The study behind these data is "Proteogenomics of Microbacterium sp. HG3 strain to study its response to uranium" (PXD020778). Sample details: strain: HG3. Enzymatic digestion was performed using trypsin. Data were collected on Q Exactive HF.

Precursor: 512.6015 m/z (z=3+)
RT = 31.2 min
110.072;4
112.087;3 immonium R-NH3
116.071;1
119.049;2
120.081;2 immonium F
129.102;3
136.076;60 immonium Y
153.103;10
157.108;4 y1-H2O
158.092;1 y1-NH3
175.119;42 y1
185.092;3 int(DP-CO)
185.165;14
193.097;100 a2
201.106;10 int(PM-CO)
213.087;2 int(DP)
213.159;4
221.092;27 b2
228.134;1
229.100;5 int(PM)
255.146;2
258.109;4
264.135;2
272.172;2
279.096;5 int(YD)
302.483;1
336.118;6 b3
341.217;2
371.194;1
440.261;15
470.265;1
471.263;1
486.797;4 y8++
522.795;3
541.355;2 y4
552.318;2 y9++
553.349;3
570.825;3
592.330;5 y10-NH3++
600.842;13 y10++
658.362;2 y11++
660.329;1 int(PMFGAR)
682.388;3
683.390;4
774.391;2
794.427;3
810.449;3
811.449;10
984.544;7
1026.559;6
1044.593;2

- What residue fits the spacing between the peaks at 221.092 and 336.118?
  Spacing 115.026 -> aspartate (D), residue mass 115.027.

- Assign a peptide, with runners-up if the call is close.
  GYDPMFGARPLRR, probability 99%

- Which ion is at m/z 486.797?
  Peak m/z 486.797 -> y8++: the last 8 residues (FGARPLRR), charge 2+.